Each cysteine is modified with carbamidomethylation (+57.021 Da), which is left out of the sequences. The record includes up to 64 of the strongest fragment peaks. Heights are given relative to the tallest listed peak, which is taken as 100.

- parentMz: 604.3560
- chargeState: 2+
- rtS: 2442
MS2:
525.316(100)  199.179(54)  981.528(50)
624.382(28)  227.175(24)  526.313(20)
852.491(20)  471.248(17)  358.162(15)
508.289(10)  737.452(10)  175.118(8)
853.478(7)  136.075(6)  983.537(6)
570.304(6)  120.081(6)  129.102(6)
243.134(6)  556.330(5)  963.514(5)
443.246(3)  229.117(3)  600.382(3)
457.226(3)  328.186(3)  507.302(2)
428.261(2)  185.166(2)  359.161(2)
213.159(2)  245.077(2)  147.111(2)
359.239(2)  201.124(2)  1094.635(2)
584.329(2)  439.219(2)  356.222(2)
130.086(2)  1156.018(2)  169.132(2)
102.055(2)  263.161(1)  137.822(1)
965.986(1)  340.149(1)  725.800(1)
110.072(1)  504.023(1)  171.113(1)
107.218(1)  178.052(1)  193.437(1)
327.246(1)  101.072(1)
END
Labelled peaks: {"175.118": "y1 +R", "428.261": "y4 +PGV", "525.316": "y5 +P", "263.161": "y5(2+)", "624.382": "y6 +V", "737.452": "y7 +L", "852.491": "y8 +D", "981.528": "y9 +E", "1094.635": "y10 +I", "227.175": "b2 +II", "356.222": "b3 +E", "471.248": "b4 +D", "584.329": "b5 +L", "508.289": "y5-17", "963.514": "y9-18", "199.179": "a2", "556.330": "a5", "185.166": "int LV-28", "201.124": "int DL-28", "213.159": "int LV", "229.117": "int DL", "243.134": "int IE", "245.077": "int ED", "328.186": "int DLV", "340.149": "int IED-18", "358.162": "int IED", "457.226": "int EDLV", "102.055": "immonium E"}
Best hit: IIEDLVPPGVR
Posterior probability: 0.99
Runners-up: n/a
Monoisotopic mass: 1206.6972 Da | Matched intensity: 80% | Backbone bonds with an ion: 8 of 10 | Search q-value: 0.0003 | Stretches of unproven order: P8-V10

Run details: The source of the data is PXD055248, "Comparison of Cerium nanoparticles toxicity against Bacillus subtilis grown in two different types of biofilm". Sample species: Bacillus subtilis. Sample details: strain: NCIB3610. The proteins were cleaved with trypsin. These spectra were measured on Q Exactive.